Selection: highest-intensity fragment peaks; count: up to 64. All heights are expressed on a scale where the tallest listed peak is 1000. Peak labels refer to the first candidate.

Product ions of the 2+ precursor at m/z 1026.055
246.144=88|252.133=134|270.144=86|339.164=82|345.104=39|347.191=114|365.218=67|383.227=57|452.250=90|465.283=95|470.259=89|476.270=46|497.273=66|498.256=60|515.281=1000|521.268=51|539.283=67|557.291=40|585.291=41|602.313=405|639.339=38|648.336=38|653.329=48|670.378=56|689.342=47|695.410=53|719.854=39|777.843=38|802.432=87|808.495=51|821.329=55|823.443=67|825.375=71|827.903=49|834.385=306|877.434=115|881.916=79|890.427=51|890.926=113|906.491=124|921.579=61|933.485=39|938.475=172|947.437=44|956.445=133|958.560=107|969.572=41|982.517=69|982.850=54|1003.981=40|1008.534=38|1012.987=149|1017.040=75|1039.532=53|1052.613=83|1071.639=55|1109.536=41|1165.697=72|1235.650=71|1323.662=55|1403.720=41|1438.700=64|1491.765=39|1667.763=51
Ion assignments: 476.270 is y4 | 639.339 is y5 | 906.491 is y8 | 1017.040 is parent-H2O^2 | 1235.650 is y11 | 1491.765 is y13
Putative peptide: LSVFLQQSLEGPIYDLTK
Confidence: 90%
Mods: none
Calculated mass: 2050.0987 Da
Share of listed intensity explained: 7%
Bonds covered: 5 of 17
Measured neutral mass: 2050.095 Da
Order taken from the database: L1-L5, S8-E10, G11-I13, D15-K18

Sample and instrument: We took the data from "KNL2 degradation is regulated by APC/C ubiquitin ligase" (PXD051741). Species: Arabidopsis thaliana. Cleavage enzyme: trypsin. The spectra were recorded on maXis.